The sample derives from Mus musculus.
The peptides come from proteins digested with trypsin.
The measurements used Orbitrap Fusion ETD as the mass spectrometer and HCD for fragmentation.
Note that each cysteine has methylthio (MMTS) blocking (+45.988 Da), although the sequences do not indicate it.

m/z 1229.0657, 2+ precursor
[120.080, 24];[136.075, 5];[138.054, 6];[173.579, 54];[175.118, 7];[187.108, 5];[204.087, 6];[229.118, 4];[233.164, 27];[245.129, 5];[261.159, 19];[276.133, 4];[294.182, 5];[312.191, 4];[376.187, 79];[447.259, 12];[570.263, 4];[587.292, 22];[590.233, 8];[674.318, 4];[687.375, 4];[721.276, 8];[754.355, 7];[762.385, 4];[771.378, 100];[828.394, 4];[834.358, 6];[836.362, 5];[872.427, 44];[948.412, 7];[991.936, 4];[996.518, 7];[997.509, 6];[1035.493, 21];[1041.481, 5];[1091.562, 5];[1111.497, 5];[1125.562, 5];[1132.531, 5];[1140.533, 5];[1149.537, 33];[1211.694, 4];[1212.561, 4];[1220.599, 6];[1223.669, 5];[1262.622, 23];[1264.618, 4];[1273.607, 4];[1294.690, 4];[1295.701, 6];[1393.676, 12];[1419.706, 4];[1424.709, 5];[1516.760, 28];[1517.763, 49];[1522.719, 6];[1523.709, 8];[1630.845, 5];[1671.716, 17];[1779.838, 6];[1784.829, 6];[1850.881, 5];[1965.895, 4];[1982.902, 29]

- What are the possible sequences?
  FIDVPTLCEMLNYTPSPSNNR, confident, 99%

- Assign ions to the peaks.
  175.12 (y(1)) | 587.29 (y(5)) | 674.32 (y(6)) | 771.38 (y(7)) | 872.43 (y(8)) | 1035.49 (y(9)) | 1149.54 (y(10)) | 1262.62 (y(11)) | 1393.68 (y(12)) | 1522.72 (y(13)) | 1671.72 (y(14)) | 836.36 (y(14)²⁺) | 1982.90 (y(17)) | 991.94 (y(17)²⁺) | 1041.48 (y(18)²⁺) | 261.16 (b(2)) | 376.19 (b(3)) | 570.26 (y(5)-NH3) | 754.36 (y(7)-NH3) | 1965.90 (y(17)-NH3) | 233.16 (a(2)) | 229.12 (ID internal) | 294.18 (PTL-H2O internal) | 312.19 (PTL internal) | 590.23 (PTLCE internal) | 721.28 (PTLCEM internal) | 120.08 (Imm-F) | 136.08 (Imm-Y)

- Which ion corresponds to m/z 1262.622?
  What appears at m/z 1262.622 is y(11), namely the last 11 residues (LNYTPSPSNNR), charge 1+.

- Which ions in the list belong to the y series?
  y1, y5, y6, y7, y8, y9, y10, y11, y12, y13, y14, y17 and y18.